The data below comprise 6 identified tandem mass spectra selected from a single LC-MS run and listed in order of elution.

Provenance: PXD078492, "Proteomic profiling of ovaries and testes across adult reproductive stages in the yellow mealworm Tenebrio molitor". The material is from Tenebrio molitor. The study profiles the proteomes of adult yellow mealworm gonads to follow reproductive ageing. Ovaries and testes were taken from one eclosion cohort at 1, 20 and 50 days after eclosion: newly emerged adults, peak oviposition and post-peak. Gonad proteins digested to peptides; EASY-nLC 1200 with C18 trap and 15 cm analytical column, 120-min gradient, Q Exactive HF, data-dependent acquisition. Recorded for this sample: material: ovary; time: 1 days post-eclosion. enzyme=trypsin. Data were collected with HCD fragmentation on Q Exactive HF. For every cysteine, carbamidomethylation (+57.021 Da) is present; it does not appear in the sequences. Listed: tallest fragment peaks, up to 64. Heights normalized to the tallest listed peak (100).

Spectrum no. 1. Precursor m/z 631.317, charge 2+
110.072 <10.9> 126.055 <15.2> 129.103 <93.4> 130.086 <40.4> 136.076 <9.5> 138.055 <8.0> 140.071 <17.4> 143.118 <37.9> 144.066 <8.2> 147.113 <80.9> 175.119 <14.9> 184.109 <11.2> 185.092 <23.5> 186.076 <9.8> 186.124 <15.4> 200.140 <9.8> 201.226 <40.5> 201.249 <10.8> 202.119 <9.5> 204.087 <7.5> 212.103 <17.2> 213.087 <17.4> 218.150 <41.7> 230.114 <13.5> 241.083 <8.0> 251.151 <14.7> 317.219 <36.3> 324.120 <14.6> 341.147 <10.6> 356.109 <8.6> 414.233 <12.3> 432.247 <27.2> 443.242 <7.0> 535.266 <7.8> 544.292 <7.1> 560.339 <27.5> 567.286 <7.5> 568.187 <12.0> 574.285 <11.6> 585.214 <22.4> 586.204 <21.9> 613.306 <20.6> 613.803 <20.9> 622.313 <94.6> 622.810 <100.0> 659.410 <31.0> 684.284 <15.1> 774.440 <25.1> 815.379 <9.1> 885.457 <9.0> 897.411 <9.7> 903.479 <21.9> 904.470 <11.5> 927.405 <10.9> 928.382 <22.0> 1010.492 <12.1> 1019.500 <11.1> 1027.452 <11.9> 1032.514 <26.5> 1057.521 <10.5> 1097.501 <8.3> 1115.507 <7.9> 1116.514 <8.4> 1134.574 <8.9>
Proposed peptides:
#1 QTEEDVKDVAK | 0.99
Cleavages seen: 10 of 10 | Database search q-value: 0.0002 | Order not shown by the fragments: none
Annotated peaks: y1-H2O 129.10, y1-NH3 130.09, y1 147.11, y2-H2O 200.14, a2 202.12, b2-H2O 212.10, b2-NH3 213.09, y2 218.15, b2 230.11, y3 317.22, b3-H2O 341.15, y4-H2O 414.23, y4 432.25, y8-H2O^2 443.24, y5 560.34, y10^2 567.29, b5-H2O 585.21, b5-NH3 586.20, parent-H2O^2 622.31, parent-NH3^2 622.81, y6 659.41, b6-H2O 684.28, y7 774.44, y8-H2O 885.46, y8 903.48, b8-H2O 927.41, b8-NH3 928.38, b9-NH3 1027.45, y9 1032.51, b10-H2O 1097.50, b10 1115.51, b10 iso1 1116.51

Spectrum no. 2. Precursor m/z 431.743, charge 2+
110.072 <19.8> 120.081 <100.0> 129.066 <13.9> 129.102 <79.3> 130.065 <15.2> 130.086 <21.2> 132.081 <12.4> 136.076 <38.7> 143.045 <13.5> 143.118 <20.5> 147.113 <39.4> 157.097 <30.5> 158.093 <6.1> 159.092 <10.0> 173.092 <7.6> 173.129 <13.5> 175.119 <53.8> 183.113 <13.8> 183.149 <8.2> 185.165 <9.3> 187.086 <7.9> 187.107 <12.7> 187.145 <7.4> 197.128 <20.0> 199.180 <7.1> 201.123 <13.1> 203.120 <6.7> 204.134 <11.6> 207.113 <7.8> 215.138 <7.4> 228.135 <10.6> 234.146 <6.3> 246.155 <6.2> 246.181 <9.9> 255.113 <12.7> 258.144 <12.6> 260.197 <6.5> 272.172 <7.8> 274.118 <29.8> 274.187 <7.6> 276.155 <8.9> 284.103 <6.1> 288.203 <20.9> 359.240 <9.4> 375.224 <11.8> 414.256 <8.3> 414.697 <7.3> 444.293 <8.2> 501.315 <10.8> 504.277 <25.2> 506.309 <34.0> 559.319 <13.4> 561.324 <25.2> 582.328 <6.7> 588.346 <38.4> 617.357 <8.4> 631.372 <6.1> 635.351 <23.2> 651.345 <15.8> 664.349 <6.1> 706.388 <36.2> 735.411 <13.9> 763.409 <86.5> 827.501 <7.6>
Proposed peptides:
#1 VGAEFLAR | 0.99
Cleavages seen: 7 of 7 | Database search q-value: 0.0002 | Order not shown by the fragments: none
Annotated peaks: immonium F 120.08, int(GA) 129.07, a2 129.10, b2 157.10, y1-NH3 158.09, y1 175.12, b3 228.14, y2 246.16, y3 359.24, y4 506.31, y5 635.35, y6 706.39, y7 763.41

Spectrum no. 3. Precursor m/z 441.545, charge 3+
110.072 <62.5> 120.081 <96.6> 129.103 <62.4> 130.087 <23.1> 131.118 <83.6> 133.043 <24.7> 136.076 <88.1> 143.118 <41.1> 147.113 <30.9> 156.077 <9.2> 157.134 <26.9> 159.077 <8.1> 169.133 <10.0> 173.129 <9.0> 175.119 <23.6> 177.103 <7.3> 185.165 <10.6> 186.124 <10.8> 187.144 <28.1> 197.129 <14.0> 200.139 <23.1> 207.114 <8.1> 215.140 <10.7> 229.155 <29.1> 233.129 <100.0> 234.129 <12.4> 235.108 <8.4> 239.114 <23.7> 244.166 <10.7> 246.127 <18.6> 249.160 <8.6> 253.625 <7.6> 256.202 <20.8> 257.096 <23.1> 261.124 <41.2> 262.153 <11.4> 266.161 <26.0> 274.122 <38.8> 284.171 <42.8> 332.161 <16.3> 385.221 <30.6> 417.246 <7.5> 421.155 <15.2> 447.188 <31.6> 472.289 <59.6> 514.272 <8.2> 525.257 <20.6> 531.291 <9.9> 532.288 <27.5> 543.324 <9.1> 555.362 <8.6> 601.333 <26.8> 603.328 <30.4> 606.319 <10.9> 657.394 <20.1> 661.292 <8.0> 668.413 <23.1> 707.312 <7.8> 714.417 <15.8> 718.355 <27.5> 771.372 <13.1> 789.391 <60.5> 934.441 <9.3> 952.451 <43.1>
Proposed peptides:
#1 ICPYADAFTHK | 0.99
Cleavages seen: 9 of 10 | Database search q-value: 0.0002 | Order not shown by the fragments: I1-C2
Annotated peaks: immonium H 110.07, immonium F 120.08, y1-H2O 129.10, y1-NH3 130.09, immonium C(cam) 133.04, immonium Y 136.08, y1 147.11, int(YA-CO) 207.11, int(PY-CO) 233.13, int(YA) 235.11, int(TH) 239.11, a2 246.13, int(PY) 261.12, y2-H2O 266.16, b2 274.12, y2 284.17, int(PYA) 332.16, y3 385.22, int(CPY) 421.16, int(PYAD) 447.19, y4-H2O 514.27, y9^2 525.26, y4 532.29, y5 603.33, y6 718.36, y7-H2O 771.37, y7 789.39, y8-H2O 934.44, y8 952.45

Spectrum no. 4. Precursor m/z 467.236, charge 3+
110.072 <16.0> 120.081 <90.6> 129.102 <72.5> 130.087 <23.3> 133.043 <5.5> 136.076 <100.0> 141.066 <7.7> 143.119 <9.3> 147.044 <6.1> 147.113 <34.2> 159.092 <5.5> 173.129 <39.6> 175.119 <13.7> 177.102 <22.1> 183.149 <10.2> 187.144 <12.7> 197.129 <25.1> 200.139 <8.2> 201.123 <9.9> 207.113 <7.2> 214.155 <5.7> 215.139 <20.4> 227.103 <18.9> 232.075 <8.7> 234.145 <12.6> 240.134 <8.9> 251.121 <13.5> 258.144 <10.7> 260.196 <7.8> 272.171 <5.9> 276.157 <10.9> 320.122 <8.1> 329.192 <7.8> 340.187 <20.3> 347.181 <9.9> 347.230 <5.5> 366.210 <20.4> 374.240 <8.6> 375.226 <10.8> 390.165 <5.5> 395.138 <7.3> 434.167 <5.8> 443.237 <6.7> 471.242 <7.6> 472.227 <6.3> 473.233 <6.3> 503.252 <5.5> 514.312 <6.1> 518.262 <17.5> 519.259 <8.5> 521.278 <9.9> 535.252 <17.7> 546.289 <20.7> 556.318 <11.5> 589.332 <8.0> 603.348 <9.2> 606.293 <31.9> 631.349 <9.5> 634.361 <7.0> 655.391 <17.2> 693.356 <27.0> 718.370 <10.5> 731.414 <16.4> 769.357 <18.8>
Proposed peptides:
#1 KYPEIYACVEK | 0.99
Cleavages seen: 7 of 10 | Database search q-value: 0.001 | Order not shown by the fragments: K1-E4
Annotated peaks: y1-H2O 129.10, y1-NH3 130.09, immonium C(cam) 133.04, immonium Y 136.08, y1 147.11, b4-NH3^2 251.12, y2-H2O 258.14, y2 276.16, int(PEI) 340.19, y3 375.23, int(YPE) 390.17, int(YAC) 395.14, int(YPEI) 503.25, b4 518.26, y4 535.25, a5 603.35, y5 606.29, b5 631.35, y6 769.36

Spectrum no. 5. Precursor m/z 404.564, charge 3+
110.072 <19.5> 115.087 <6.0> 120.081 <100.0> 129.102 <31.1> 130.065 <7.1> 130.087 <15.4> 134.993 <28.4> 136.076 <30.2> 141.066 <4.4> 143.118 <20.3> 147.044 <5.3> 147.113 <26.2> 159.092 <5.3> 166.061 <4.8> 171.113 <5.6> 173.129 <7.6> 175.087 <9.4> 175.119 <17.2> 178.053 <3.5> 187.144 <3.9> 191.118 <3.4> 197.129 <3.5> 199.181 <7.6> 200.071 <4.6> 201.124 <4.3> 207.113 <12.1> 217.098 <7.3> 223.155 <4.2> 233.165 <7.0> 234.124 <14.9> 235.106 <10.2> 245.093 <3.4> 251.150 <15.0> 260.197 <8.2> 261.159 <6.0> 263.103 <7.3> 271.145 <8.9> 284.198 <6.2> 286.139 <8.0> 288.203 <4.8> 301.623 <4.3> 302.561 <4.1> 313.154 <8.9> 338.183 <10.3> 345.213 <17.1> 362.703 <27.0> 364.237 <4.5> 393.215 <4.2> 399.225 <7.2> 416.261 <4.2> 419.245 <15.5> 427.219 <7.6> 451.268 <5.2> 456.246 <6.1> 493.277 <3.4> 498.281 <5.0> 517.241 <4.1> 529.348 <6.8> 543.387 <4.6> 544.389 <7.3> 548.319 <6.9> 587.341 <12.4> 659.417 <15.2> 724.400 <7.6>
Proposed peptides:
#1 NFIIHIEPTK | 0.99
Cleavages seen: 5 of 9 | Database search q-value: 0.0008 | Order not shown by the fragments: N1-I3, I6-E7, P8-T9
Annotated peaks: immonium H 110.07, immonium F 120.08, y1-H2O 129.10, y1-NH3 130.09, y1 147.11, a2 234.12, b2-NH3 245.09, y3 345.21, y6^2 362.70, int(IIH) 364.24, y7^2 419.25, y4-H2O 456.25, int(IHIE) 493.28, y5 587.34, y6 724.40

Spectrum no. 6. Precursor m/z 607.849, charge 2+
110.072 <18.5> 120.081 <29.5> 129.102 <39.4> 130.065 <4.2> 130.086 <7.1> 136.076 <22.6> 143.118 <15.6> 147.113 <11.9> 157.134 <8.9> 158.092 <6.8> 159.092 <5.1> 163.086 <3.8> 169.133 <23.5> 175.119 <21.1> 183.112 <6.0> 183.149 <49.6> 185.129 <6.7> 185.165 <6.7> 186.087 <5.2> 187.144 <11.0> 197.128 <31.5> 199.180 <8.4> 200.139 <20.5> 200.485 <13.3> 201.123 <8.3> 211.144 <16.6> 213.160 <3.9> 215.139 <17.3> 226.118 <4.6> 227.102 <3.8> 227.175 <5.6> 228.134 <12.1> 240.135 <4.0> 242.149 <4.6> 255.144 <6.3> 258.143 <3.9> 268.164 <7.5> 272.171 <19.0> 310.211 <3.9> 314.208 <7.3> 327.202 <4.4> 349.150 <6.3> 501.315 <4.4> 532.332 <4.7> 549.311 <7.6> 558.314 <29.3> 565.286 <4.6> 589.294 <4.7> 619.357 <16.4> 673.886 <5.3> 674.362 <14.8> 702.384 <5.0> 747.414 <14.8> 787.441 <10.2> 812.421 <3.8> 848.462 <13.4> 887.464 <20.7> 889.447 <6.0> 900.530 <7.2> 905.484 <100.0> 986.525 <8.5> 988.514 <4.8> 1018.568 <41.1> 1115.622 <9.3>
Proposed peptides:
#1 VPIGTQSFIPR | 0.99
Cleavages seen: 8 of 10 | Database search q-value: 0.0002 | Order not shown by the fragments: S7-I9
Annotated peaks: immonium F 120.08, y1-NH3 158.09, a2 169.13, y1 175.12, int(PI-CO) 183.15, b2 197.13, int(PI) 211.14, y2-NH3 255.14, int(PIG) 268.16, y2 272.17, b3 310.21, y10-H2O^2 549.31, y10^2 558.31, y5 619.36, y6 747.41, y7 848.46, y8 905.48, y9 1018.57, y10 1115.62